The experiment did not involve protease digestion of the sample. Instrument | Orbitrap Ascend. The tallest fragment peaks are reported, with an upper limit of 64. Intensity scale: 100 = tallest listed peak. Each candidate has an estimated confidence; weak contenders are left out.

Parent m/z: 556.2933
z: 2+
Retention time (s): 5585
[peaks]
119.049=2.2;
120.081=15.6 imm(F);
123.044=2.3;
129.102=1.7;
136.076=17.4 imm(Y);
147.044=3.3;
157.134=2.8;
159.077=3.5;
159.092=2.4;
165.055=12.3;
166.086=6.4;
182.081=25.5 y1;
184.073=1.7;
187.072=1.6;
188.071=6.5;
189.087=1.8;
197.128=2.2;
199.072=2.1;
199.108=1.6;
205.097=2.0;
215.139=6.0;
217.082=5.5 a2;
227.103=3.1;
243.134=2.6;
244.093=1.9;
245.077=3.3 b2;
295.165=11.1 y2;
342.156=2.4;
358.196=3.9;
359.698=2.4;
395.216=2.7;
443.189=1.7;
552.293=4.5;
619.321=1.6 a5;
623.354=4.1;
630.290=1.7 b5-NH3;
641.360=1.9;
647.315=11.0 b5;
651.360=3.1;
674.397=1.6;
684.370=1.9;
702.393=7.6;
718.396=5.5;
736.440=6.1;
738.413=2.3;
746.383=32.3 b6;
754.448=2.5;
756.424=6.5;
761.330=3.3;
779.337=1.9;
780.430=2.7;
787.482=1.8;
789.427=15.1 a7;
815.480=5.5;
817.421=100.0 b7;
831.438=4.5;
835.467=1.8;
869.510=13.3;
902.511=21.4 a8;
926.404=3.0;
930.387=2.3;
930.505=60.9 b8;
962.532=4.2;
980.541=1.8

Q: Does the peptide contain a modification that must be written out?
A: None to report.

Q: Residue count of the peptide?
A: The peptide has 9 residues.

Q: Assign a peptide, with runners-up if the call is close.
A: {"DERVFVALY": 0.99}
Probable second peptide in the scan: ELIERIPEL, 2+, precursor 556.32. Ions: b2 243.13, y3 358.20, b5 641.36, b6 754.45, y6 756.42, y7 869.51, b8 980.54